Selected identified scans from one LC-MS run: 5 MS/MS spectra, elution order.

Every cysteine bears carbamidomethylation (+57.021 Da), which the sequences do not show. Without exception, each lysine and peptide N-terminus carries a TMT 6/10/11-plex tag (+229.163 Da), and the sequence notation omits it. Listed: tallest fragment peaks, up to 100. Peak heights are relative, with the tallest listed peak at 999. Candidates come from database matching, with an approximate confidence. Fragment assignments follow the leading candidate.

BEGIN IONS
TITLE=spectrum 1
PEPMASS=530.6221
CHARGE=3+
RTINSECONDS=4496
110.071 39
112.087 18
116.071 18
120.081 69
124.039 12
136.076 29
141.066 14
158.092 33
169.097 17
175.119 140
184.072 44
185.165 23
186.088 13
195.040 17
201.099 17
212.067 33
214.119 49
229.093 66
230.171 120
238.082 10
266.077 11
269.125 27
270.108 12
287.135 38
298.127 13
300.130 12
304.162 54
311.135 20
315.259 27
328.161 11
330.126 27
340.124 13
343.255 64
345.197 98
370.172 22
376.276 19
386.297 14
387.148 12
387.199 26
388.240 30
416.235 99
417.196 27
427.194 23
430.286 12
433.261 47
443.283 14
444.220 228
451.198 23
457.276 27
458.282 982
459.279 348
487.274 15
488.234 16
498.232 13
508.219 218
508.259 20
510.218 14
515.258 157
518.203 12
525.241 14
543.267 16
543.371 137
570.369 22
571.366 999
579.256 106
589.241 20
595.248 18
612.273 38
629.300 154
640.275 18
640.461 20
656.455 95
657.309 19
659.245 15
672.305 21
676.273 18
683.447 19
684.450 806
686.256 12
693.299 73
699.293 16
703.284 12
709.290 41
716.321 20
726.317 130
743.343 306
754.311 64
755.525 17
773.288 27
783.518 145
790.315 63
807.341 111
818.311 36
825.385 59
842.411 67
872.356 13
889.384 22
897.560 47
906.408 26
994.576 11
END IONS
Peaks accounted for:
175.119: y1+
304.162: y2+
451.198: y3+
508.219: y4+
579.256: y5+
693.299: y6+
807.341: y7+
906.408: y8+
343.255: b1+
458.282: b2+
571.366: b3+
684.450: b4+
783.518: b5+
897.560: b6+
158.092: y1-NH3+
287.135: y2-NH3+
387.199: y3-CH4SO+
444.220: y4-CH4SO+
515.258: y5-CH4SO+
629.300: y6-CH4SO+
676.273: y6-NH3+
743.343: y7-CH4SO+
790.315: y7-NH3+
842.411: y8-CH4SO+
889.384: y8-NH3+
994.576: b7-NH3+
315.259: a1+
430.286: a2+
543.371: a3+
656.455: a4+
755.525: a5+
186.088: internal NA
201.099: internal NN-CO
214.119: internal VN
229.093: internal NN
300.130: internal NNA
328.161: internal VNN
112.087: immonium R-NH3
230.171: intact tag
459.279: b2+ isotope
Candidate: LDILVNNAGM[+15.9949]ER, 99%
Modified residues: oxidation on M10; Measured neutral mass: 1588.844 Da

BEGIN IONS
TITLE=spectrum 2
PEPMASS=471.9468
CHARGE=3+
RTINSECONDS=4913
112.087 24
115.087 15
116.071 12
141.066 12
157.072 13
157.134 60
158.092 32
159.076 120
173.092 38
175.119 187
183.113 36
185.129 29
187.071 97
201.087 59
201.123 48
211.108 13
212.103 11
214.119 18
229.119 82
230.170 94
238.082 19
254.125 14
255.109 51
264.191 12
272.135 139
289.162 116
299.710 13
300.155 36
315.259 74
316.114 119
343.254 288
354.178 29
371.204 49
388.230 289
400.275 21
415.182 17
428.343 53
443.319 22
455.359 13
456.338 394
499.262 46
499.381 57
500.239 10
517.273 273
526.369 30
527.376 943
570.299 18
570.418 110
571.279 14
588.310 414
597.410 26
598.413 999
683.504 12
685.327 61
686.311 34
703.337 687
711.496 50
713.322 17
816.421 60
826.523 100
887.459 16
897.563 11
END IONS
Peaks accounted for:
175.119: y1+
289.162: y2+
388.230: y3+
517.273: y4+
588.310: y5+
703.337: y6+
816.421: y7+
887.459: y8+
343.254: b1+
456.338: b2+
527.376: b3+
598.413: b4+
711.496: b5+
826.523: b6+
897.563: b7+
158.092: y1-NH3+
272.135: y2-NH3+
371.204: y3-NH3+
499.262: y4-H2O+
570.299: y5-H2O+
571.279: y5-NH3+
685.327: y6-H2O+
686.311: y6-NH3+
315.259: a1+
428.343: a2+
499.381: a3+
570.418: a4+
683.504: a5+
157.134: internal IA-CO
159.076: internal DA-CO
173.092: internal AE-CO
185.129: internal IA
187.071: internal DA
201.087: internal AE
201.123: internal ID-CO
214.119: internal VN
229.119: internal ID
300.155: internal AID
316.114: internal DAE
415.182: internal DAEV
112.087: immonium R-NH3
230.170: intact tag
Candidate: LIAAIDAEVNR, 99%
Modified residues: only the fixed ones; Measured neutral mass: 1412.819 Da

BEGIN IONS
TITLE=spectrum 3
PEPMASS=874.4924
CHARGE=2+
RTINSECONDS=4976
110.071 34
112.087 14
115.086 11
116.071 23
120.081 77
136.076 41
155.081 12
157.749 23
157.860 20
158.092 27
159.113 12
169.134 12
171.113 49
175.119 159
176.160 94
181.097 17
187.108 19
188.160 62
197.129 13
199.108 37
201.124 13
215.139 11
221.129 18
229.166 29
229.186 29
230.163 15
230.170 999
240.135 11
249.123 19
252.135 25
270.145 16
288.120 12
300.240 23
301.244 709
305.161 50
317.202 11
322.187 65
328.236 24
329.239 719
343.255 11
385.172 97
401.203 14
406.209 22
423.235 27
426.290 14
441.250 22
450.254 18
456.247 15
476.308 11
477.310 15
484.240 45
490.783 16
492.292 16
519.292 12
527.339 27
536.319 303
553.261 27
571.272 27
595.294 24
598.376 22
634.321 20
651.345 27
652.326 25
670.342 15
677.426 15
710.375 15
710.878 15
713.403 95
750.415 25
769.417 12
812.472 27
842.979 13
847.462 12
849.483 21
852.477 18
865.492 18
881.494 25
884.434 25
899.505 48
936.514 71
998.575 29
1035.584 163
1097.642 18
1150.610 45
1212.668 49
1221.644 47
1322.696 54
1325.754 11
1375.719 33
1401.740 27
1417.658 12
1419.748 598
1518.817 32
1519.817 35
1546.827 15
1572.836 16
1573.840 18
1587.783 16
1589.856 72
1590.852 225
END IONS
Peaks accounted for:
175.119: y1+
322.187: y2+
423.235: y3+
536.319: y4+
651.345: y5+
750.415: y6+
849.483: y7+
936.514: y8+
1035.584: y9+
1150.610: y10+
1221.644: y11+
1322.696: y12+
1419.748: y13+
710.375: y13++
329.239: b1+
426.290: b2+
527.339: b3+
598.376: b4+
713.403: b5+
812.472: b6+
899.505: b7+
998.575: b8+
1097.642: b9+
1212.668: b10+
1325.754: b11+
158.092: y1-NH3+
305.161: y2-NH3+
406.209: y3-NH3+
519.292: y4-NH3+
634.321: y5-NH3+
1401.740: y13-H2O+
881.494: b7-H2O+
301.244: a1+
865.492: precursor-H2O++
159.113: internal VS-CO
171.113: internal PT-CO
181.097: internal PT-H2O
187.108: internal VS
197.129: internal LT-H2O
199.108: internal PT
215.139: internal LT
221.129: internal TF-CO
249.123: internal TF
252.135: internal PTA-H2O
270.145: internal PTA
288.120: internal TAD
385.172: internal PTAD
401.203: internal DVSV
484.240: internal PTADV
571.272: internal PTADVS
112.087: immonium R-NH3
120.081: immonium F
230.170: intact tag
710.878: y13++ isotope
Candidate: VPTADVSVVDLTFR, 99%
Modified residues: only the fixed ones; Measured neutral mass: 1746.970 Da

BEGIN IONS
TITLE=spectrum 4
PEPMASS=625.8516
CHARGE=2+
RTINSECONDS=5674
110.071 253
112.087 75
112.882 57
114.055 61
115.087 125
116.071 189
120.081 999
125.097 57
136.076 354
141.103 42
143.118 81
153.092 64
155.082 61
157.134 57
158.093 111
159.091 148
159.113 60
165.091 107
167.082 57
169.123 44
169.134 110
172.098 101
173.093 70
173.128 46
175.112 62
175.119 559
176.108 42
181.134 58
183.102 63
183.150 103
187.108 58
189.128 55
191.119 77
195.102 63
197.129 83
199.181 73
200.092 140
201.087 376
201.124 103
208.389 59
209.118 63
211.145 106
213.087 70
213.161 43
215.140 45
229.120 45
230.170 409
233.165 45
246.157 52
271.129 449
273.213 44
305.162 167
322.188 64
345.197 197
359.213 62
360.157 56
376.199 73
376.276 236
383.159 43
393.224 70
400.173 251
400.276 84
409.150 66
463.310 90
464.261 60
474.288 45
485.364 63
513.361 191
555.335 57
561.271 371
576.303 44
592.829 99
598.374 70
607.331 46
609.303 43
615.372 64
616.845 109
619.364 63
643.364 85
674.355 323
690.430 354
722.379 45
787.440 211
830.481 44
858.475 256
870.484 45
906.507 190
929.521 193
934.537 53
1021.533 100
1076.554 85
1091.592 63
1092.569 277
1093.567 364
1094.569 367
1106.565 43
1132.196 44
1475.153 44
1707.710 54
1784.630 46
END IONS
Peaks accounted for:
175.119: y1+
322.188: y2+
393.224: y3+
464.261: y4+
690.430: y6+
906.507: y8+
345.197: b1+
561.271: b3+
674.355: b4+
787.440: b5+
858.475: b6+
929.521: b7+
158.093: y1-NH3+
305.162: y2-NH3+
376.199: y3-NH3+
830.481: a6+
616.845: precursor-H2O++
112.087: immonium R-NH3
120.081: immonium F
230.170: intact tag
Candidate: DTDLLAAFR, 99%
Modified residues: only the fixed ones; Measured neutral mass: 1249.689 Da

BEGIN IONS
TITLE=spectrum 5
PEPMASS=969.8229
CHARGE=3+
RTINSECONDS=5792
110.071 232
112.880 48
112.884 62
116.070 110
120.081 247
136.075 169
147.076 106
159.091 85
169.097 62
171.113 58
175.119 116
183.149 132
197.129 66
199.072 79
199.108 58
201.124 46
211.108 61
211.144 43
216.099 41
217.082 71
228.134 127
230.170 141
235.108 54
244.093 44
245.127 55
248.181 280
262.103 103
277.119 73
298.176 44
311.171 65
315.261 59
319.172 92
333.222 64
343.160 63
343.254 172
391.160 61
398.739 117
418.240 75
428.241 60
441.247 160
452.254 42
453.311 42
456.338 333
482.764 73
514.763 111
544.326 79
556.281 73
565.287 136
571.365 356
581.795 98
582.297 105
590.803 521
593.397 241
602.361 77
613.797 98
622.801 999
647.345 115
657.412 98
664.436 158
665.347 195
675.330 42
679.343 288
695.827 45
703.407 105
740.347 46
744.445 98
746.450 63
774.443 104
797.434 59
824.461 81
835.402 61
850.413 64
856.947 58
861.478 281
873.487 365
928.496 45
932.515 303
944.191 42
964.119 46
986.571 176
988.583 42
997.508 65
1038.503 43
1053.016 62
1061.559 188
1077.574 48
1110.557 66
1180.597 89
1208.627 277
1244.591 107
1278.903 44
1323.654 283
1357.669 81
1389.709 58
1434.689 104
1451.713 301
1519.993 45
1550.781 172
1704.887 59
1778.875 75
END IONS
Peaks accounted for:
175.119: y1+
319.172: y3+
418.240: y4+
602.361: y6+
703.407: y7+
774.443: y8+
861.478: y9+
932.515: y10+
1061.559: y11+
1208.627: y12+
1323.654: y13+
1451.713: y14+
1550.781: y15+
1778.875: y17+
343.254: b1+
456.338: b2+
593.397: b3+
664.436: b4+
824.461: b5+
441.247: b6++
514.763: b7++
565.287: b8++
1244.591: b9+
622.801: b9++
1357.669: b10+
679.343: b10++
850.413: b13++
1434.689: y14-NH3+
556.281: b8-H2O++
1180.597: b9-CH4SO+
613.797: b9-H2O++
315.261: a1+
199.072: internal TD-H2O
216.099: internal QD-CO
217.082: internal TD
228.134: internal VQ
244.093: internal QD
277.119: internal FE
343.160: internal VQD
391.160: internal QDF
110.071: immonium H
120.081: immonium F
230.170: intact tag
Candidate: LIHACGM[+15.9949]TDIVQDFEASATALVSGR, 99%
Modified residues: oxidation on M7; Measured neutral mass: 2906.447 Da

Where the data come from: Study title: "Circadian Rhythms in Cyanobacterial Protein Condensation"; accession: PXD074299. In terms of species, the sample is from Synechococcus elongatus PCC 7942 = FACHB-805. Recorded for this sample: strain: PCC 7942; time: dawn; extract: insoluble pellet fraction. The peptides come from proteins digested with trypsin. Precursors were fragmented using HCD; instrument: Orbitrap Fusion Lumos.